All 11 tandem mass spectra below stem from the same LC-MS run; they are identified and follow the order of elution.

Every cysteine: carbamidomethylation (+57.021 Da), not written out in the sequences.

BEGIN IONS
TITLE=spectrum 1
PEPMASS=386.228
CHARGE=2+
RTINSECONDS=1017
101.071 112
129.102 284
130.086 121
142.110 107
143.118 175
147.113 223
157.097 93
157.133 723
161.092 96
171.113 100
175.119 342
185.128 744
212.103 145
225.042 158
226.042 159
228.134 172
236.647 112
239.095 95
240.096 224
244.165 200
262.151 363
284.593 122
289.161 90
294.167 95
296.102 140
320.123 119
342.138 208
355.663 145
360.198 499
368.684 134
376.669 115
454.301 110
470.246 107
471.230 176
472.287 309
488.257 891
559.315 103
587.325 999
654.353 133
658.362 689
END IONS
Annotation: 101.07 (Imm-Q), 143.12 (int. AV-CO), 157.13 (a_2), 171.11 (int. AV), 175.12 (y_1), 185.13 (b_2), 228.13 (int. VQ), 289.16 (y_2), 294.17 (y_5 2+), 360.20 (y_3), 470.25 (y_4-H2O), 471.23 (y_4-NH3), 488.26 (y_4), 587.33 (y_5), 658.36 (y_6)
Assignment: LAVQANR (prob. 99%)
Modified residues: none

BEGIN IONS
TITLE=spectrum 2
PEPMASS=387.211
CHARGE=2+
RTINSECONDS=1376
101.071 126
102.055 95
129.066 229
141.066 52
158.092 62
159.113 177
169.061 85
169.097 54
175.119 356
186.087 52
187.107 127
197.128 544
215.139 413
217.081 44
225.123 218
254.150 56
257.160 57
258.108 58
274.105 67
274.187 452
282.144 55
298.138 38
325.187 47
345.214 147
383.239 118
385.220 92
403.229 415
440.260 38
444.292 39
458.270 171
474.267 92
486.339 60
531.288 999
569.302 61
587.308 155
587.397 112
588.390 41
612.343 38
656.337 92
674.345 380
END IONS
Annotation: 101.07 (int. GA-CO), 102.06 (a_1), 129.07 (int. GA), 158.09 (y_1-NH3), 175.12 (y_1), 215.14 (a_2), 225.12 (b_2-H2O), 257.16 (y_2-NH3), 258.11 (int. GAE), 274.19 (y_2), 282.14 (b_3-H2O), 385.22 (y_3-H2O), 403.23 (y_3), 474.27 (y_4), 531.29 (y_5)
Assignment: ELGAEVR (prob. 99%)
Modified residues: none

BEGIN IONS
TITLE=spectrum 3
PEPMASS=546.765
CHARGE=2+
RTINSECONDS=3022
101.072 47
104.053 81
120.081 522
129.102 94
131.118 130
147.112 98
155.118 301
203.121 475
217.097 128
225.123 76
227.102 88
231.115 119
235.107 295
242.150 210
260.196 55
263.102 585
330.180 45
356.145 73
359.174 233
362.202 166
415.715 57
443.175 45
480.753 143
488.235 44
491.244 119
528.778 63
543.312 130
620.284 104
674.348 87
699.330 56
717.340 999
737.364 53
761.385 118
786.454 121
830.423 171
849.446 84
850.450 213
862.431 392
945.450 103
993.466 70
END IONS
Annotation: 101.07 (Imm-Q), 120.08 (Imm-F), 129.10 (y_1-H2O), 147.11 (y_1), 227.10 (int. PE), 235.11 (a_2), 263.10 (b_2), 356.15 (int. PEE), 359.17 (y_6 2+), 362.20 (y_3), 415.72 (y_7 2+), 443.18 (int. PEES), 491.24 (y_4), 620.28 (y_5), 699.33 (y_6-H2O), 717.34 (y_6), 830.42 (y_7), 945.45 (y_8)
Assignment: FDLPEESQK (prob. 99%)
Modified residues: none

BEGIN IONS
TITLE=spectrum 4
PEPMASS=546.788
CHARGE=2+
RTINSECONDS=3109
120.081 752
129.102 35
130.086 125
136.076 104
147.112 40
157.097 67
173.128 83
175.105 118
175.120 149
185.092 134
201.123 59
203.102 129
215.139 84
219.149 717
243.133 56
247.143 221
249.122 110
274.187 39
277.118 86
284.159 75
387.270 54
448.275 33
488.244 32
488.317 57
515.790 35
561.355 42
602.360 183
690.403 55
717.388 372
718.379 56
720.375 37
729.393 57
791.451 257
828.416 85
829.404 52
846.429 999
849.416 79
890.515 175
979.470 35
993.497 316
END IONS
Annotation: 120.08 (Imm-F), 175.12 (y_1), 215.14 (int. TL), 219.15 (a_2), 247.14 (b_2), 249.12 (int. FE-CO), 274.19 (y_2), 277.12 (int. FE), 387.27 (y_3), 488.24 (y_8-H2O 2+), 488.32 (y_4), 602.36 (y_5), 717.39 (y_6), 828.42 (y_7-H2O), 829.40 (y_7-NH3), 846.43 (y_7), 993.50 (y_8)
Assignment: VFEDNTLVR (prob. 99%)
Modified residues: none
Further peaks fit a co-eluting peptide: TTVTELSTIK, charge 2, m/z 546.81; its peaks: 147.11 (y_1), 203.10 (b_2), 448.28 (y_4), 561.36 (y_5), 690.40 (y_6), 791.45 (y_7), 890.52 (y_8)

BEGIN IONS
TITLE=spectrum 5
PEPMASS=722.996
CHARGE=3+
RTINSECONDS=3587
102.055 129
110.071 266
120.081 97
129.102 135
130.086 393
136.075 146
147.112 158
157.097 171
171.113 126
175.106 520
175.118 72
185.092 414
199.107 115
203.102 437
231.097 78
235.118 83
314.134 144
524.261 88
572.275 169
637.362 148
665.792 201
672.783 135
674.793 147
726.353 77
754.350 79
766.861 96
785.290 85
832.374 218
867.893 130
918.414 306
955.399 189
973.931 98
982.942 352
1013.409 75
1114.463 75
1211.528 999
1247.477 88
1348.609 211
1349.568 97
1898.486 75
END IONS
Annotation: 102.06 (Imm-E), 110.07 (Imm-H), 136.08 (Imm-Y), 171.11 (int. PT-CO), 175.11 (a_2), 175.12 (y_1), 185.09 (b_2-H2O), 199.11 (int. PT), 203.10 (b_2), 231.10 (int. TE), 235.12 (int. HP), 314.13 (b_3-H2O), 572.28 (y_5), 665.79 (y_11-H2O 2+), 674.79 (y_11 2+), 766.86 (y_13 2+), 832.37 (y_14 2+), 867.89 (y_15 2+), 918.41 (y_16 2+), 973.93 (y_17-H2O 2+), 982.94 (y_17 2+), 1013.41 (y_8), 1114.46 (y_9), 1211.53 (y_10)
Assignment: TTETAMAIHPTYYDENGPR (prob. 99%)
Modified residues: none

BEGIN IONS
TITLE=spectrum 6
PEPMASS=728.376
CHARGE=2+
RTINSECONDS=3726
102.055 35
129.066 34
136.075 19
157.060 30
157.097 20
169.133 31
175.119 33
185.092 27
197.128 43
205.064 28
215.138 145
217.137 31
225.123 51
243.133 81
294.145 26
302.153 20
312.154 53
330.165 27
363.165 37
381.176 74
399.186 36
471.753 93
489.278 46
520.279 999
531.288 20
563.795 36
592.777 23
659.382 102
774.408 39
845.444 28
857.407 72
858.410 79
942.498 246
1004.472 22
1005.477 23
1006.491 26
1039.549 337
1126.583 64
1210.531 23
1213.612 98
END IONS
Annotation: 102.06 (a_1), 157.10 (int. SP-CO), 175.12 (y_1), 185.09 (int. SP), 215.14 (a_2), 225.12 (b_2-H2O), 243.13 (b_2), 312.15 (b_3-H2O), 330.17 (b_3), 381.18 (int. PPAD), 399.19 (b_4-H2O), 471.75 (y_9 2+), 489.28 (y_4), 520.28 (y_10 2+), 563.80 (y_11 2+), 659.38 (y_6), 774.41 (y_7), 845.44 (y_8), 942.50 (y_9), 1039.55 (y_10), 1126.58 (y_11), 1213.61 (y_12)
Assignment: ELSSPPADGISNLR (prob. 99%)
Modified residues: none
Further peaks fit a co-eluting peptide: LMGM[Oxidation]FPNDGEVAR, charge 2, m/z 726.83; its peaks: 302.15 (b_3), 531.29 (y_5), 857.41 (y_8), 1004.47 (y_9)

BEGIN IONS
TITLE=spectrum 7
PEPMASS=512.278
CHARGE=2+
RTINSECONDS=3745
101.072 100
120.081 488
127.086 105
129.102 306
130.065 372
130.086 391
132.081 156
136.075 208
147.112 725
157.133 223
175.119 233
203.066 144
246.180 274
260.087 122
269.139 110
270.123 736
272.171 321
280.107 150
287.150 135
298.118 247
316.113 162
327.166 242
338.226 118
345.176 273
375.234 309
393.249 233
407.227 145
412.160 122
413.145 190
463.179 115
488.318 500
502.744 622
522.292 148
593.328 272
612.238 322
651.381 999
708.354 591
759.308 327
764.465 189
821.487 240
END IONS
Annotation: 101.07 (a_1), 120.08 (Imm-F), 129.10 (y_1-H2O), 130.09 (y_1-NH3), 136.08 (Imm-Y), 147.11 (y_1), 407.23 (y_3)
Assignment: QFLVEPYK (prob. 85%)
Modified residues: none
Further peaks fit a co-eluting peptide: QWDAEFVK, charge 2, m/z 511.75; its peaks: 246.18 (y_2), 393.25 (y_3), 522.29 (y_4), 593.33 (y_5), 708.35 (y_6)

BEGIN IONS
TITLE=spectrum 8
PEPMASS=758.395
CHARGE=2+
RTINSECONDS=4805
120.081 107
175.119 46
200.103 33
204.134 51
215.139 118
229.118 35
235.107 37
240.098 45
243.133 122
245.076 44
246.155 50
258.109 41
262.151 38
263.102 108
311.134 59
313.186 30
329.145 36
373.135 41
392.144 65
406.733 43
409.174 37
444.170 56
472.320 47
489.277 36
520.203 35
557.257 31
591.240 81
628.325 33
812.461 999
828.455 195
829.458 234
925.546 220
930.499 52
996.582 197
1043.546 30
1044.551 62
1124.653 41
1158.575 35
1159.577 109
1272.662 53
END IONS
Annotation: 120.08 (Imm-F), 175.12 (y_1), 200.10 (int. QA), 229.12 (int. DL), 235.11 (a_2), 240.10 (int. EQ-H2O), 245.08 (int. DE), 246.16 (y_2), 258.11 (int. EQ), 263.10 (b_2), 311.13 (int. EQA-H2O), 313.19 (int. QAL), 329.15 (int. EQA), 373.14 (int. DEQ), 392.14 (b_3), 406.73 (y_7 2+), 444.17 (int. DEQA), 472.32 (y_4), 520.20 (b_4), 591.24 (b_5), 812.46 (y_7), 925.55 (y_8), 996.58 (y_9)
Assignment: FDEQALPQDLIAR (prob. 99%)
Modified residues: none

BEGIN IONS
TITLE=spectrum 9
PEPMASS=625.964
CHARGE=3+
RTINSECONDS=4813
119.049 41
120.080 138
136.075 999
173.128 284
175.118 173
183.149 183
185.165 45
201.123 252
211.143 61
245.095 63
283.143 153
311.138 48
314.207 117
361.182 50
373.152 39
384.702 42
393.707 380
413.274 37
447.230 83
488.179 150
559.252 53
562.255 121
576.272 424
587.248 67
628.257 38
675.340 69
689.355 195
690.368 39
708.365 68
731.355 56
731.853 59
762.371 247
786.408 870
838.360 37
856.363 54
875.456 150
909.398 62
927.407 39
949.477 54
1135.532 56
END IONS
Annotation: 120.08 (Imm-F), 136.08 (Imm-Y), 173.13 (int. LS-CO), 175.12 (y_1), 183.15 (int. PL-CO), 201.12 (int. LS), 211.14 (int. PL), 283.14 (a_2), 311.14 (b_2), 361.18 (y_3), 384.70 (y_7-H2O 2+), 393.71 (y_7 2+), 576.27 (y_5), 628.26 (b_5), 675.34 (y_12 2+), 689.36 (y_6), 786.41 (y_7), 838.36 (b_7-H2O), 856.36 (b_7), 909.40 (b_8-H2O), 927.41 (b_8), 949.48 (y_8), 1135.53 (y_10)
Assignment: FYTDTIDAYPLSQADR (prob. 99%)
Modified residues: none

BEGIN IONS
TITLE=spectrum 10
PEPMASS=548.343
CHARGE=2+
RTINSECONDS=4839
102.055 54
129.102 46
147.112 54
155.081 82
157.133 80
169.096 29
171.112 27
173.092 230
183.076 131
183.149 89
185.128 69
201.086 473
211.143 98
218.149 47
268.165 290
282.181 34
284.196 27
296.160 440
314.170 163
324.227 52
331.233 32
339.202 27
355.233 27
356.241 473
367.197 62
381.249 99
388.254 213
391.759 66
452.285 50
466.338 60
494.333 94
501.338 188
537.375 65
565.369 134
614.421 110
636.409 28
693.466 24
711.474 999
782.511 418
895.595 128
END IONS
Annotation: 102.06 (a_1), 129.10 (y_1-H2O), 147.11 (y_1), 157.13 (int. AI-CO), 169.10 (int. AP), 171.11 (int. IG), 173.09 (a_2), 183.08 (b_2-H2O), 183.15 (int. PL-CO), 185.13 (int. AI), 201.09 (b_2), 211.14 (int. PL), 218.15 (y_2), 282.18 (int. IAP), 284.20 (int. LIG), 296.16 (b_3-H2O), 314.17 (b_3), 324.23 (int. PLI), 331.23 (y_3), 355.23 (int. IGLA), 356.24 (y_7 2+), 367.20 (b_4-H2O), 381.25 (int. PLIG), 388.25 (y_4), 391.76 (y_8 2+), 494.33 (int. PLIGL), 501.34 (y_5), 565.37 (int. PLIGLA), 614.42 (y_6), 711.47 (y_7), 782.51 (y_8), 895.60 (y_9)
Assignment: EAIAPLIGLAK (prob. 99%)
Modified residues: none

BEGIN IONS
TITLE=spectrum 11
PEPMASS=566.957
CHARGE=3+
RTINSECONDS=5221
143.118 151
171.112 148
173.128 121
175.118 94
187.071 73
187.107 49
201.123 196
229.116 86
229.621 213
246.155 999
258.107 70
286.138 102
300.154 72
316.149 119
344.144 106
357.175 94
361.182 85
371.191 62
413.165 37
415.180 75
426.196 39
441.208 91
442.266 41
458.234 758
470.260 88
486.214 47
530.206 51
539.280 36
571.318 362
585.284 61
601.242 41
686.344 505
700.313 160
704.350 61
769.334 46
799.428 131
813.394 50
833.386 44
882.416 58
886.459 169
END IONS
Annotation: 143.12 (a_2), 171.11 (b_2), 173.13 (int. LS-CO), 175.12 (y_1), 187.07 (int. AD), 201.12 (int. LS), 229.12 (int. LD), 229.62 (y_4 2+), 246.16 (y_2), 258.11 (int. ADA), 286.14 (b_3), 300.15 (int. DAL), 316.15 (int. DLS), 344.14 (int. LDD), 357.18 (b_4), 361.18 (y_3), 371.19 (int. ADAL), 415.18 (int. DALD), 441.21 (y_4-NH3), 442.27 (a_5), 458.23 (y_4), 470.26 (b_5), 571.32 (y_5), 585.28 (b_6), 686.34 (y_6), 700.31 (b_7), 799.43 (y_7), 813.39 (b_8), 882.42 (b_9-H2O), 886.46 (y_8)
Assignment: VADALDDLSLDIPDAR (prob. 99%)
Modified residues: none

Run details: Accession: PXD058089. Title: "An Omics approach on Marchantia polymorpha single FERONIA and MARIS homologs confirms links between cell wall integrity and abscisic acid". Organism(s): Marchantia polymorpha. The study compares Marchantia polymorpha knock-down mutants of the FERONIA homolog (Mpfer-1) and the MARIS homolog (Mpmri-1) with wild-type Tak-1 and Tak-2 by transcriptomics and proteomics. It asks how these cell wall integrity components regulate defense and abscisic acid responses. Sample details: run type: fraction series; material: thallus with rhizoids; pooled conditions: Tak-1, Tak-2, Mpfer-1, Mpmri-1; extract: strong cation exchange fractionation; fraction: SCX fraction 5. Proteolytic enzyme: trypsin. Instrument and fragmentation method: Q Exactive Plus, HCD.